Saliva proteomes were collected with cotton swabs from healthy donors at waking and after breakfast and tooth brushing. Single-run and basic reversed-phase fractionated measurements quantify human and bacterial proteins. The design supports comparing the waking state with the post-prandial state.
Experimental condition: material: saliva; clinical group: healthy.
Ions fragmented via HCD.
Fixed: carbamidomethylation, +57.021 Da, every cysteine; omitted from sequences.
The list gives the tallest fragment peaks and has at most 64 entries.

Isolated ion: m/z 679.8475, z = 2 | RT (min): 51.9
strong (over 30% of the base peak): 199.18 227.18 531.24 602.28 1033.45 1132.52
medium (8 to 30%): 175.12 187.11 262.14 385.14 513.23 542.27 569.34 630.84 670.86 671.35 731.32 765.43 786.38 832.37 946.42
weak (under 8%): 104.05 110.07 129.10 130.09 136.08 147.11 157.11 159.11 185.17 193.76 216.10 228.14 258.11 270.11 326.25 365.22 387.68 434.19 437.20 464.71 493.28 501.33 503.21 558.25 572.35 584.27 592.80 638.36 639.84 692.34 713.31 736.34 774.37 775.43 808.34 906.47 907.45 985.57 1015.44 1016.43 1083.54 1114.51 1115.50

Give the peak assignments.
y1 +K = 147.11; y2 +D = 262.14; y4 +GD = 434.19; y5 +P = 531.24; y6 +A = 602.28; y7 +E = 731.32; y8 +T = 832.37; y9 +N = 946.42; y10 +S = 1033.45; y11 +V = 1132.52; b2 +LI = 227.18; b3 +V = 326.25; y1-H2O = 129.10; y1-NH3 = 130.09; y5-H2O = 513.23; y6-H2O = 584.27; y7-H2O = 713.31; y9-H2O 2+ = 464.71; y10-H2O = 1015.44; y10-NH3 = 1016.43; y11-H2O = 1114.51; y11-NH3 = 1115.50; y11-NH3 2+ = 558.25; a2 = 199.18; VS-CO internal = 159.11; VS internal = 187.11; NT internal = 216.10; PGD internal = 270.11; PGDD internal = 385.14

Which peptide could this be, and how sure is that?
LIVSNTEAPGDDK (confidence 0.99)